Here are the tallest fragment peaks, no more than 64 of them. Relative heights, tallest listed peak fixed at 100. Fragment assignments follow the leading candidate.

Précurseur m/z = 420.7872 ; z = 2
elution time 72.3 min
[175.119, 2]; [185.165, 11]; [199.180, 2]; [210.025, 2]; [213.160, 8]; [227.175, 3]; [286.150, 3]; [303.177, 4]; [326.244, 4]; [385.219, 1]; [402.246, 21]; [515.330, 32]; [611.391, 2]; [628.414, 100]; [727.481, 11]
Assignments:
175.119 y1 +R
303.177 y3 +AG
402.246 y4 +V
515.330 y5 +L
628.414 y6 +I
213.160 b2 +VI
326.244 b3 +I
286.150 y3-NH3
385.219 y4-NH3
611.391 y6-NH3
185.165 a2
199.180 int(II-CO)
227.175 int(II)
Peptide matches:
1. VIILVAGR (0.98)
Modifications: none | Theoretical neutral mass: 839.5593 Da | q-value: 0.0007 | Species: Homo sapiens | Observed mass: 839.560 Da | Order taken from the database: V1-I2, A6-G7

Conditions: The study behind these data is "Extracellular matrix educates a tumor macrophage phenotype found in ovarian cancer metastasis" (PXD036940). The specimen is from Homo sapiens. Conditions of this sample: clinical group: ovarian cancer metastasis; extract: ECM enrichment, urea solubilization, trypsin digest. Enzymatic digestion was performed using trypsin. The mass spectrometer used for acquisition was Q Exactive.